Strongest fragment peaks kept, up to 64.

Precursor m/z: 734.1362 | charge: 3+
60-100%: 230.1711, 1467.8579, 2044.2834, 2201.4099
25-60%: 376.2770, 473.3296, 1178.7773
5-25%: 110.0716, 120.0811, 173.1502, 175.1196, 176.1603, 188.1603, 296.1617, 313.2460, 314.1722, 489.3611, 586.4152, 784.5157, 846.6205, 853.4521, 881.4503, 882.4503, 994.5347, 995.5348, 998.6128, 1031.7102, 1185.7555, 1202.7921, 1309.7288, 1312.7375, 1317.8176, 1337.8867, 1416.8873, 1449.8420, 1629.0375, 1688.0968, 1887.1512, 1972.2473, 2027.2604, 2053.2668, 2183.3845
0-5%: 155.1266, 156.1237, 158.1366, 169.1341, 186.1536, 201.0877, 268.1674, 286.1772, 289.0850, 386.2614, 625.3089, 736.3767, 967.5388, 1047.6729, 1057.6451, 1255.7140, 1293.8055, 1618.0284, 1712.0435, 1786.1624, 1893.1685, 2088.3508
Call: [+42.0106]-ASLLK[+229.1629]VDQEVK[+229.1629]LK[+229.1629]
Conf.: confident, 99%
Other candidates: none in contention
Modifications: acetylation on the N-terminus, a TMT 6/10/11-plex tag on K5, a TMT 6/10/11-plex tag on K11 and a TMT 6/10/11-plex tag on K13
Precursor mass error: +2.6 ppm
Intensity explained: 27%
Bond coverage: 9 of 12
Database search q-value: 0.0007
Precursor neutral mass: 2199.387 Da
Order taken from the database: A1-S2, L4-K5, Q8-E9
Annotated peaks: b2 = 201.0877, whole tag = 230.1711, a3 = 286.1772, b3-H2O = 296.1617, b3 = 314.1722, y1 = 376.2770, y2 = 489.3611, b5 = 784.5157, y3 = 846.6205, b7 = 998.6128, y6-NH3 = 1185.7555, y6 = 1202.7921, b9 = 1255.7140, y7 = 1317.8176, y8 = 1416.8873, b11 = 1712.0435

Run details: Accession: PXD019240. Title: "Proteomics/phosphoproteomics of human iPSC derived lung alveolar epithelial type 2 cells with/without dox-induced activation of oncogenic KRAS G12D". Species of origin: Homo sapiens. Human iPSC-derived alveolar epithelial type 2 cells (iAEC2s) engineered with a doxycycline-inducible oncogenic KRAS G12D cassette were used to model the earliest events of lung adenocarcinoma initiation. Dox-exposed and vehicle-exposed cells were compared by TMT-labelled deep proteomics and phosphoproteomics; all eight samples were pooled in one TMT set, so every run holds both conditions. Sample details: strain: iPSC line with NKX2-1 GFP and SFTPC tdTomato reporters; material: iPSC-derived alveolar epithelial type 2 cells; genotype: doxycycline-inducible KRAS G12D in AAVS1; extract: whole proteome; tmt mix: doxycycline vs vehicle. Protease: trypsin. Acquisition was done on Q Exactive HF-X. Fragments with a clear isotope pattern were recalculated as singly charged ions.